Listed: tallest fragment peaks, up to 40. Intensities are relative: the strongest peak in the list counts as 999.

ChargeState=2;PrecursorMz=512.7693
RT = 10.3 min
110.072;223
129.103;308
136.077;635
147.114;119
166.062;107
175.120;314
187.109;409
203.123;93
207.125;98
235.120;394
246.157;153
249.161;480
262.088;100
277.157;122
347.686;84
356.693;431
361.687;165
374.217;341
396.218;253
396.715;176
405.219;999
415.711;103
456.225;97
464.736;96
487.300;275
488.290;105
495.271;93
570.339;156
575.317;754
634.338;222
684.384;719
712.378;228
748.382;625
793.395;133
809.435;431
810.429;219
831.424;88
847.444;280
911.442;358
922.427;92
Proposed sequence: IYNM(+15.99)IAQR
ID confidence: confident
Modifications: oxidation on M4; Formula: C44H73N13O13S; Theoretical neutral mass: 1023.5172 Da; Precursor error: +6.7 ppm; Share of listed intensity explained: 42%; From protein: Isoleucine--tRNA ligase (ileS, A0A8S0W560); Protein positions: 440-447; Precursor neutral mass: 1023.524 Da; Stretches of unproven order: A6-Q7
Fragment matches:
- y(6)-CH4SO, 684.38
- imm. Y, 136.08
- y(6), 748.38
- a(2), 249.16
- y(7), 911.44
- y(3), 374.22
- y(1), 175.12
- y(7)-CH4SO, 847.44
- y(4), 487.30
- y(5), 634.34
- y(5)-CH4SO, 570.34
- b(2), 277.16
- y(7)(2+), 456.23

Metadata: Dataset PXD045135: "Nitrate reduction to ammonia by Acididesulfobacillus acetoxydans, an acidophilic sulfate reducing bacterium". The sample comes from Acididesulfobacillus acetoxydans. enzyme=trypsin. Acquisition details: instrument Orbitrap Exploris 480, fragmentation HCD.